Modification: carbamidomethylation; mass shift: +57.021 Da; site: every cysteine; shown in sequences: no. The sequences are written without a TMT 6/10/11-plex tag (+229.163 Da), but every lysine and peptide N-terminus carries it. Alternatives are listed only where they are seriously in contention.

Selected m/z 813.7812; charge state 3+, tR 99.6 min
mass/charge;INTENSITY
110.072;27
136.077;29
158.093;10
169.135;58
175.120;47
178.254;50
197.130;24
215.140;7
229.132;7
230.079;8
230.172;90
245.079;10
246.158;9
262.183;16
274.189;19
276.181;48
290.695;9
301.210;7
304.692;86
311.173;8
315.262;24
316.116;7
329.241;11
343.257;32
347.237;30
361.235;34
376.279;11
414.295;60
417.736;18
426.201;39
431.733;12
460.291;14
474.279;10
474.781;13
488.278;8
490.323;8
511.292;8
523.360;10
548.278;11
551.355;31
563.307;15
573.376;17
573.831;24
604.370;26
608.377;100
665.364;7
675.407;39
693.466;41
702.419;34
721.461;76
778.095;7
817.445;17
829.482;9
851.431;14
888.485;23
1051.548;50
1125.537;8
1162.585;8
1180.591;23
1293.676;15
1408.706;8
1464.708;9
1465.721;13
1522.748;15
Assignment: IAHGLPVGGDLEYADEITIAR, probability 0.99
Modified residues: only the fixed ones | Chemical formula: C106[13C]4H176N27[15N]O34 | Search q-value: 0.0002 | Organism: Desulfitobacterium hafniense
Assignments: y1 at 175.120, y2 at 246.158, y4 at 460.291, y5 at 573.376, y6 at 702.419, y7 at 817.445, y8 at 888.485, y9 at 1051.548, y10 at 1180.591, y11 at 1293.676, y12 at 1408.706, y13 at 1465.721, y14 at 1522.748, b1 at 343.257, b2 at 414.295, b3 at 551.355, b3^2 at 276.181, b4 at 608.377, b4^2 at 304.692, b5 at 721.461, b5^2 at 361.235, b10^2 at 573.831, y1-NH3 at 158.093, y2-NH3 at 229.132, y10-H2O at 1162.585, y16-NH3^2 at 851.431, a1 at 315.262, a3 at 523.360, a5 at 693.466, int. PV-CO at 169.135, int. PV at 197.130, int. IT at 215.140, int. GGD at 230.079, int. DE at 245.079, int. PVGG at 311.173, int. ADE at 316.116, int. PVGGD at 426.201, imm H at 110.072, imm Y at 136.077, intact tag at 230.172

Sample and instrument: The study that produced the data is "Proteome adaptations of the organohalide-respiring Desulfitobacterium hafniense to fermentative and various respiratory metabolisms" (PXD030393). Source species: Desulfitobacterium hafniense DCB-2. Conditions of this sample: strain: DCB-2; material: cells; extract: OFF-Gel peptide fraction; fraction: 02. The protein sample was treated with trypsin for digestion. MS2 spectra: HCD, acquired on Orbitrap Fusion Lumos.